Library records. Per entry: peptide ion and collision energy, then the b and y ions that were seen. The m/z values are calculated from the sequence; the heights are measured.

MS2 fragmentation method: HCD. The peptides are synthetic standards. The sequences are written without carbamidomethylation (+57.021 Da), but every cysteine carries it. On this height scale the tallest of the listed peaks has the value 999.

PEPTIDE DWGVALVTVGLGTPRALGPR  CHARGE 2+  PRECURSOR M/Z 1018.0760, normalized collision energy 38
175.119:130 = y1,272.172:30 = y2
302.114:230 = b2,329.193:80 = y3
359.135:599 = b3,442.277:70 = y4
458.203:230 = b4,513.314:110 = y5
529.241:330 = b5,547.825:70 = y11^2
597.359:60 = y12^2,642.325:160 = b6
647.883:60 = y13^2,697.417:70 = y14^2
741.393:20 = b7,753.959:60 = y15^2
766.468:60 = y7,789.478:100 = y16^2
839.012:40 = y17^2,867.516:140 = y8
924.537:80 = y9,960.562:999 = y19^2
1037.621:30 = y10,1094.643:160 = y11
1193.711:80 = y12,1294.759:150 = y13
1393.827:70 = y14

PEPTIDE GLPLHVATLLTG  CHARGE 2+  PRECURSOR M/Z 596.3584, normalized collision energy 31
171.113:80 = b2,177.087:999 = y2
268.166:50 = b3,290.171:100 = y3
381.250:20 = b4,395.235:60 = b8^2
451.777:90 = b9^2,504.303:30 = y5
508.319:30 = b10^2,518.309:120 = b5
558.842:70 = b11^2,575.340:20 = y6
617.377:130 = b6,688.414:130 = b7
789.462:300 = b8,902.546:689 = b9
1015.630:410 = b10,1021.604:40 = y10

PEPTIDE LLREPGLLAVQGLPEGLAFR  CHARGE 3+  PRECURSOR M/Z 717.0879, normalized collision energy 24
175.119:20 = y1,227.175:10 = b2
390.242:10 = b7^2,393.224:30 = y3
395.216:260 = y7^2,446.784:110 = b8^2
451.758:40 = y8^2,482.303:340 = b9^2
512.319:10 = b4,531.837:170 = b10^2
544.298:50 = y10^2,563.330:60 = y5
593.833:20 = y11^2,595.866:100 = b11^2
624.377:390 = b12^2,629.351:10 = y12^2
680.919:130 = b13^2,692.373:40 = y6
779.477:80 = b7,789.425:999 = y7
892.561:90 = b8,902.509:50 = y8
959.531:390 = y9,963.599:240 = b9
1062.667:120 = b10,1087.589:210 = y10
1186.658:40 = y11,1190.726:20 = b11
1247.747:60 = b12,1360.831:80 = b13

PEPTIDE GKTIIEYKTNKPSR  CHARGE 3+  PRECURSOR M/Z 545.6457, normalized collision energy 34
175.119:100 = y1,186.124:719 = b2
262.151:20 = y2,287.171:160 = b3
301.174:20 = y5^2,351.698:70 = y6^2
359.204:400 = y3,400.255:80 = b4
415.746:140 = y7^2,487.299:120 = y4
497.277:400 = y8^2,561.799:300 = y9^2
601.342:230 = y5,618.341:919 = y10^2
642.382:20 = b6,674.883:450 = y11^2
702.389:559 = y6,725.407:999 = y12^2
730.909:10 = b13^2,805.445:10 = b7
830.484:210 = y7,993.548:240 = y8
1122.590:230 = y9,1235.674:140 = y10

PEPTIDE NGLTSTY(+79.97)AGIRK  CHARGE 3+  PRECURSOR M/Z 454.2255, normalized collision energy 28
147.113:80 = y1,172.072:310 = b2
272.682:30 = y5^2,285.156:210 = b3
303.214:80 = y2,394.197:100 = y6^2
416.298:10 = y3,444.721:410 = y7^2
473.319:220 = y4,488.237:699 = y8^2
538.760:999 = y9^2,544.357:290 = y5
595.302:100 = y10^2,623.813:140 = y11^2
787.386:230 = y6,888.434:240 = y7
975.466:150 = y8,1076.514:60 = y9

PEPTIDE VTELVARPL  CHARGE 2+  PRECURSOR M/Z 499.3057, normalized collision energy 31
201.123:430 = b2,229.155:280 = y2
278.184:70 = y5^2,330.166:230 = b3
334.726:20 = y6^2,385.256:180 = y3
443.250:140 = b4,449.771:10 = y8^2
456.293:889 = y4,542.318:10 = b5
555.361:999 = y5,668.445:739 = y6
769.457:110 = b7,797.488:809 = y7
898.536:230 = y8

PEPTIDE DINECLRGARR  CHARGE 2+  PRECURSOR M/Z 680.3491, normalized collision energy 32
175.119:999 = y1,364.736:20 = y6^2
444.751:80 = y7^2,459.279:30 = y4
593.293:70 = b10^2,622.836:400 = y10^2
901.420:30 = b7,958.441:30 = b8
1029.478:30 = b9,1185.579:280 = b10

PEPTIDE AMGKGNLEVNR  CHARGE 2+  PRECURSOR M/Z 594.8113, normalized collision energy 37
175.119:200 = y1,203.085:90 = b2
260.106:30 = b3,289.162:80 = y2
388.230:130 = y3,445.223:30 = b5
465.262:140 = y8^2,493.773:110 = y9^2
517.273:200 = y4,559.293:70 = y10^2
630.357:160 = y5,744.400:160 = y6
801.421:999 = y7,929.516:70 = y8
986.538:440 = y9

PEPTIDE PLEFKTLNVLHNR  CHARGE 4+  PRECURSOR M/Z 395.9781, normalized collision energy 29
175.119:80 = y1,211.144:230 = b2
213.614:210 = y3^2,270.156:100 = y4^2
289.162:250 = y2,308.179:20 = b5^2
319.690:60 = y5^2,322.854:20 = y8^3
340.187:330 = b3,358.703:20 = b6^2
365.552:20 = y9^3,376.712:200 = y6^2
414.575:100 = y10^3,415.245:30 = b7^2
426.221:999 = y3,433.254:240 = y7^2
457.589:40 = y11^3,472.266:50 = b8^2
483.778:290 = y8^2,487.255:120 = b4
495.284:210 = y12^3,521.800:40 = b9^2
539.305:509 = y4,547.825:130 = y9^2
615.350:50 = b5,621.359:200 = y10^2
638.373:150 = y5,685.881:60 = y11^2
752.416:200 = y6,865.500:30 = y7
943.525:30 = b8,966.548:60 = y8

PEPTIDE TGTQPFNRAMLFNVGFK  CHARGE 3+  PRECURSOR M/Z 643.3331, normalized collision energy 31
147.113:70 = y1,159.076:120 = b2
260.124:50 = b3,294.181:60 = y2
351.203:80 = y3,388.183:20 = b4
450.271:30 = y4,564.314:40 = y5
648.848:30 = y11^2,711.382:60 = y6
722.382:40 = y12^2,770.908:999 = y13^2
824.466:40 = y7,834.938:120 = y14^2
885.461:60 = y15^2,913.972:60 = y16^2
955.507:30 = y8

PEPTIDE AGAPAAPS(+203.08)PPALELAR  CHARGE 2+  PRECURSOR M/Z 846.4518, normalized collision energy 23
297.156:40 = b4,368.193:160 = b5
439.230:999 = b6,627.340:30 = y10^2
746.904:240 = y13^2,866.509:80 = y8
1253.674:400 = y10,1324.711:50 = y11